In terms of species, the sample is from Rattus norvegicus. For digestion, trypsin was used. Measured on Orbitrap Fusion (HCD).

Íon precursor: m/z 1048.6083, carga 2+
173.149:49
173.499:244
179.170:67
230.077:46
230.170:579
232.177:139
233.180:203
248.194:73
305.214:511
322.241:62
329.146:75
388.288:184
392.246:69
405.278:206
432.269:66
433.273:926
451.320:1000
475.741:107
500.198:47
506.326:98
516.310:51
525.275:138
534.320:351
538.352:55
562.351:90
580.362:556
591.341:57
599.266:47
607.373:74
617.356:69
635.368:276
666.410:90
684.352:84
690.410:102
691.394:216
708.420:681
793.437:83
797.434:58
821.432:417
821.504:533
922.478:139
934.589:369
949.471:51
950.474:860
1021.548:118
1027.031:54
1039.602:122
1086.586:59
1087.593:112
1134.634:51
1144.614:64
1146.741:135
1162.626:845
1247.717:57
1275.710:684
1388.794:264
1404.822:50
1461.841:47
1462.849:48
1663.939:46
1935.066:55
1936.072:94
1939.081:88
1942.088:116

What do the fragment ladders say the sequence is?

The precursor at m/z 1048.6083 with charge 2+ has a neutral mass of 2095.202 Da.

y series | from C-terminus | start H2O + H+ (19.018):
y1 451.320: +432.302 = K(+304.21)
y2 580.362: +129.042 = E
y3 708.420: +128.058 = Q
y4 821.504: +113.084 = L/I
y5 934.589: +113.085 = L/I
y7 1146.741: +212.152 = a mass that would fit L/I + V
y9 1404.822: +258.081 = possibly E + E
y10 1461.841: +57.019 = G
y12 1663.939: +202.098 = possibly T + T
The gap from the last y ion to the whole peptide (MH+) is 432.27, which corresponds to Q with the terminal +304.21

b series, N-terminal residue first, counted from a proton (1.007):
b1 433.273: +432.266 = Q with the terminal +304.21
b2 534.320: +101.047 = T
b3 635.368: +101.048 = T
b(n) 821.432: +186.064 = a mass that would fit W, or A + D, or E + G
b(n) 950.474: +129.042 = E
b(n) 1162.626: +212.152 = a mass that would fit L/I + V
b(n) 1275.710: +113.084 = L/I
b(n) 1388.794: +113.084 = L/I
Last b ion to MH+ minus water: 689.40 = a gap (residues unknown)

Across the two ladders, b 821.432 to the complement of y 1404.822: 129.04 = E

Together the steps give [+304.2071]-QTTGEE<212.152>LLQEK[+304.2071], with each open stretch written as its mass. Leu and Ile weigh the same, so both are written L.

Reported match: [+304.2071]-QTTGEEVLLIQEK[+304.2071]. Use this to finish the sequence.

VL accounts for the 212.152 gap (calc. 212.152).
Total: 2095.202 Da calculated, 2095.202 Da from the precursor.

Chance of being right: 99%
Assigned peaks: [(305.214, "cleaved tag"), (405.278, "a1"), (433.273, "b1"), (451.320, "y1"), (506.326, "a2"), (516.310, "b2-H2O"), (534.320, "b2"), (562.351, "y2-H2O"), (580.362, "y2"), (607.373, "a3"), (617.356, "b3-H2O"), (635.368, "b3"), (690.410, "y3-H2O"), (691.394, "y3-NH3"), (708.420, "y3"), (793.437, "a5"), (821.432, "b5"), (821.504, "y4"), (922.478, "a6"), (934.589, "y5"), (950.474, "b6"), (1039.602, "precursor-H2O^2"), (1134.634, "a8"), (1144.614, "b8-H2O"), (1146.741, "y7"), (1162.626, "b8"), (1247.717, "a9"), (1275.710, "b9"), (1388.794, "b10"), (1404.822, "y9"), (1461.841, "y10"), (1462.849, "y10 M+1"), (1663.939, "y12")]